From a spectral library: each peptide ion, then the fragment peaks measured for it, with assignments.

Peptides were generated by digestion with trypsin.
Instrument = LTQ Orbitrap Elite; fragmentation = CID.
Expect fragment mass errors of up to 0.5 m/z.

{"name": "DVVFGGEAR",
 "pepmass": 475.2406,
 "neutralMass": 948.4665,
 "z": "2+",
 "productMz": [169.14, 187.04, 214.99, 219.16, 246.19, 247.12, 269.11, 314.08, 318.64, 368.14, 375.28, 392.09, 393.30, 397.17, 416.38, 417.64, 430.22, 431.26, 432.24, 433.28, 442.27, 443.27, 445.39, 447.44, 451.45, 453.47, 454.75, 457.23, 458.21, 459.89, 461.21, 462.13, 463.24, 466.00, 466.89, 489.24, 490.20, 518.30, 533.70, 573.67, 574.58, 575.35, 588.73, 590.41, 593.01, 598.42, 611.09, 612.23, 618.46, 636.35, 637.34, 647.95, 652.66, 655.12, 672.48, 673.47, 703.83, 704.50, 707.49, 717.52, 735.42, 736.49, 749.50],
 "RelativeIntensity": [2, 23, 28, 1, 4, 2, 6, 35, 2, 29, 2, 1, 1, 1, 3, 1, 1, 1, 10, 3, 1, 4, 1, 2, 1, 2, 1, 5, 1, 2, 22, 2, 2, 34, 2, 56, 3, 7, 1, 1, 1, 2, 1, 1, 1, 1, 1, 1, 2, 100, 1, 1, 1, 2, 1, 2, 1, 1, 2, 1, 63, 1, 1],
 "assignment": ["", "a2", "b2", "", "y2", "", "", "b3", "y6^2", "y7^2", "", "", "", "", "", "", "", "", "y4", "", "", "b4-H2O", "", "", "", "", "", "", "", "", "b4", "b4+i", "", "precursor-H2O^2", "", "y5", "y5+i", "b5", "", "", "", "b6", "", "", "", "", "", "", "", "y6", "y6+i", "", "", "", "", "", "", "", "", "", "y7", "y7+i", ""]}
P(correct): 99%